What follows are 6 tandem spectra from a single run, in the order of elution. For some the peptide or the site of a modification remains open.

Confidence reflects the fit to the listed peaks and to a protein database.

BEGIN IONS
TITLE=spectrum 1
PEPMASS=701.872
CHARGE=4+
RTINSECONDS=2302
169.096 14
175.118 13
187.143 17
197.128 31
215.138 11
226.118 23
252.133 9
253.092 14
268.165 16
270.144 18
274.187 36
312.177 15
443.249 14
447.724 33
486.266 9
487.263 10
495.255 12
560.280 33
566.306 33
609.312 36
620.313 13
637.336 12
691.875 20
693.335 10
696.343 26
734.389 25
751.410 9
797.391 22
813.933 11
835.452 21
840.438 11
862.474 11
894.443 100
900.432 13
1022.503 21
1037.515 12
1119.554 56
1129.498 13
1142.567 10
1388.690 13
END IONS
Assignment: RPPWEVEGARPRPGRNPPKQEGHR with an M+1 precursor
Confidence: weak
Fragment ions: y1 (175.118), y2 (312.177), y6 3+ (252.133), b7 (894.443), b7 2+ (447.724), b9 (1022.503)

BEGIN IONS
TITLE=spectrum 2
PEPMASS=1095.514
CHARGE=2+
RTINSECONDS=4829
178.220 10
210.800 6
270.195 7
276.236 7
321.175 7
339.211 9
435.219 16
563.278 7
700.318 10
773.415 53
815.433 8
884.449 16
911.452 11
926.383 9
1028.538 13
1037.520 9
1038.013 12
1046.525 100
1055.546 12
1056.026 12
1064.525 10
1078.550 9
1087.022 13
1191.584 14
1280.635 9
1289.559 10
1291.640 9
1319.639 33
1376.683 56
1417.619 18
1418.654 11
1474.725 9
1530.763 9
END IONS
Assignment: RLS[Phospho]C[Carbamidomethyl]SELSLYQPLQNSSK
Confidence: moderate
Alternatives: RLSC[Carbamidomethyl]S[Phospho]ELSLYQPLQNSSK (very weak)
The site of the modification is ambiguous.
Fragment ions (top candidate): y3 (321.175), y4 (435.219), y5 (563.278), y7 (773.415), b2 (270.195), b7 (926.383), b10 (1289.559), b11 (1417.619), y8-NH3 (884.449), b3-H3PO4 (339.211), b10-H3PO4 (1191.584), b11-H3PO4 (1319.639), precursor-H3PO4 2+ (1046.525)

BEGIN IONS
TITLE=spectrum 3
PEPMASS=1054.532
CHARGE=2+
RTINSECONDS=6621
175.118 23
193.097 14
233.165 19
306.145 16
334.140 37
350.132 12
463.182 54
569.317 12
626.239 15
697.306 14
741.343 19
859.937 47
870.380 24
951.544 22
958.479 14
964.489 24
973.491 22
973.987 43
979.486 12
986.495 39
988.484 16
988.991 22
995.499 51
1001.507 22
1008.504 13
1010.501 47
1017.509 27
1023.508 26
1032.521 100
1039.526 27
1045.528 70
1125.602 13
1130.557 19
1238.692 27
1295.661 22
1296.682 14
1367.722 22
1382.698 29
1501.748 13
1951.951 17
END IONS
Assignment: LFETVEELSSPLTAHVTGR with a sodium ion in place of a proton (+21.982 Da) (unlocalised)
Confidence: weak
Fragment ions: y1 (175.118), y5 (569.317), y9 (951.544), y11 (1125.602), y12 (1238.692), y13 (1367.722), b6 (741.343), b7 (870.380), y18-H2O 2+ (988.991), b18-H2O 2+ (958.479), a2 (233.165), precursor-H2O 2+ (1045.528)

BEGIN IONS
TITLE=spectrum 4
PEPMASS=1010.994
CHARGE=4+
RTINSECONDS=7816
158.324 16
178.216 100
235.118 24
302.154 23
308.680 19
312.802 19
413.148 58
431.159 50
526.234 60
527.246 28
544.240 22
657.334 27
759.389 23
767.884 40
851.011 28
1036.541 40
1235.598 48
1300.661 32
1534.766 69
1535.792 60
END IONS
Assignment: C[Pyro-carbamidomethyl]SVTIISDKFTPDTTSDVAAGMLIPHTYPDTPIHTQK
Confidence: very weak
Fragment ions: y9 (1036.541), y11 (1300.661), y13 (1534.766), y13 2+ (767.884), b4 (431.159), b5 (544.240), b6 (657.334), b11 (1235.598), b4-H2O (413.148), b5-H2O (526.234), int. PH (235.118), int. GML (302.154)

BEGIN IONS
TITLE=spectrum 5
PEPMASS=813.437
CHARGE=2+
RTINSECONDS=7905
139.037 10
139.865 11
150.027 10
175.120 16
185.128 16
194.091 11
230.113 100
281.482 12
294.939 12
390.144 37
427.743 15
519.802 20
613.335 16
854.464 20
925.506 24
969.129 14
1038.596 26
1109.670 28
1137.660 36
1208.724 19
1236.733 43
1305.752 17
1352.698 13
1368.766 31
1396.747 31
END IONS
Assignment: RVEDILQALVVC[Carbamidomethyl]PN
Confidence: very strong
Fragment ions: y2 (230.113), y3 (390.144), b5 (613.335), b7 (854.464), b7 2+ (427.743), b8 (925.506), b9 (1038.596), b9 2+ (519.802), b10 (1137.660), b11 (1236.733), b12 (1396.747), y12-H2O (1352.698), a10 (1109.670), a12 (1368.766), int. AL (185.128)

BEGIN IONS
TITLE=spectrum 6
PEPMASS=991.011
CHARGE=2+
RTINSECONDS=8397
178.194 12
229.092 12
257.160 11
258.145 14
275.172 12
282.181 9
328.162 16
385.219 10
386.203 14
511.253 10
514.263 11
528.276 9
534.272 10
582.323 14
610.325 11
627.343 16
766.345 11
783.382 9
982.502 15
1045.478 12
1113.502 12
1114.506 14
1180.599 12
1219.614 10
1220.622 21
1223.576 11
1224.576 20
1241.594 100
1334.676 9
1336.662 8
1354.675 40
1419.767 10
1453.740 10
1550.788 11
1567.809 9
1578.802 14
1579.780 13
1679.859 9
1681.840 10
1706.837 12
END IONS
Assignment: ISVNNVLPVFDNLMQQK and a sodium ion in place of a proton (+21.982 Da), position not fixed by the fragments
Confidence: strong
Fragment ions: y2 (275.172), y4 (534.272), y8 (1045.478), y10 (1241.594), y11 (1354.675), y12 (1453.740), y13 (1567.809), y14 (1681.840), b5 (528.276), b6 (627.343), b11 (1220.622), b12 (1334.676), b14 (1578.802), b15 (1706.837), y2-H2O (257.160), y2-NH3 (258.145), y3-H2O (385.219), y3-NH3 (386.203), y10-H2O (1223.576), y10-NH3 (1224.576), y11-H2O (1336.662), y13-NH3 (1550.788), b3-H2O (282.181), b5-NH3 (511.253), b6-NH3 (610.325), precursor-NH3 2+ (982.502), int. NN (229.092), int. VNN (328.162)

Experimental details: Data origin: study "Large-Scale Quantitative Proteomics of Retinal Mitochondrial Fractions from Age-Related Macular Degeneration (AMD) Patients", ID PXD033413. Organism: Homo sapiens. Sample details: material: retinal pigment epithelium, organelle-enriched fraction; clinical group: no AMD (Minnesota Grading System stage 1). Digest: trypsin. Measured on Orbitrap Fusion Lumos.